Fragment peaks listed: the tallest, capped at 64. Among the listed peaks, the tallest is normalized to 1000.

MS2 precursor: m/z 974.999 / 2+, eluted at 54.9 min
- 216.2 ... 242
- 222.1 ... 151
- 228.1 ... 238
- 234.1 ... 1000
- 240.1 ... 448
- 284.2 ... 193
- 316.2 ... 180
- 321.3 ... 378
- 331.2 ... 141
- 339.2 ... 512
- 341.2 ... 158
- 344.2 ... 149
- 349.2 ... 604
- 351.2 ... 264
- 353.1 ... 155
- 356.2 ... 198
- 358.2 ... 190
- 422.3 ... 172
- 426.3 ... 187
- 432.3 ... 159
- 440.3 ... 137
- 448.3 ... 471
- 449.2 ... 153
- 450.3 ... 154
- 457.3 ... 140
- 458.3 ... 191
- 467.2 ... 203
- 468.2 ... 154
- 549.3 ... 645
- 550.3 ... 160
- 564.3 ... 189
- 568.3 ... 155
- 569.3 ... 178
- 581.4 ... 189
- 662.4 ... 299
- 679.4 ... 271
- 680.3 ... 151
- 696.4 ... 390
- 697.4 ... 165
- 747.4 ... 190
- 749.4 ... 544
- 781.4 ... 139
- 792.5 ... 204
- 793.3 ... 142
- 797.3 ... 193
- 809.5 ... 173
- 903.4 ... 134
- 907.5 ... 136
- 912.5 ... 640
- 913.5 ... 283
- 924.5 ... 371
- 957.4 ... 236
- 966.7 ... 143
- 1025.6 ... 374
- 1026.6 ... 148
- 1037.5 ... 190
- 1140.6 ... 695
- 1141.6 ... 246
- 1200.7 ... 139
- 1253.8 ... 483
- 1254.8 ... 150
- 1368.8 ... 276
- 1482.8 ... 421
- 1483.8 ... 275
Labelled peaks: 809.5: y7 | 924.5: y8 +D | 1368.8: y12 | 228.1: b2 +VQ | 356.2: b3 +Q | 581.4: b5 +QP | 1025.6: b9 | 1140.6: b10 +D | 792.5: y7-NH3 | 339.2: b3-NH3 | 467.2: b4-NH3 | 564.3: b5-NH3 | 662.4: y6 or b6-H2O | 1026.6: b9 13C | 1141.6: b10 13C
Peptide call: VQQQPVVVFDM[+15.9949]GSNKTR [90%]
Molecular formula: C83H137N25O27S
Calculated monoisotopic mass: 1947.9836 Da
Explained intensity: 25%
Backbone bonds with an ion: 5 of 16
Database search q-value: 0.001
Protein: Actin-like protein, putative (Tb11.01.1870, Q383R8)
Precursor neutral mass: 1947.983 Da

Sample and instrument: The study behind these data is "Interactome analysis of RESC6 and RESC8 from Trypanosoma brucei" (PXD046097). The sample was sourced from Trypanosoma brucei. Sample details: strain: procyclic form 29-13; material: mitochondrial extract; extract: streptavidin pulldown of biotinylated proteins; genotype: parental (no TurboID). Digestion: trypsin. For these measurements the instrument was Orbitrap Fusion Lumos and fragmentation was done by HCD. Fragments were measured at unit resolution, so match them within 0.5 m/z.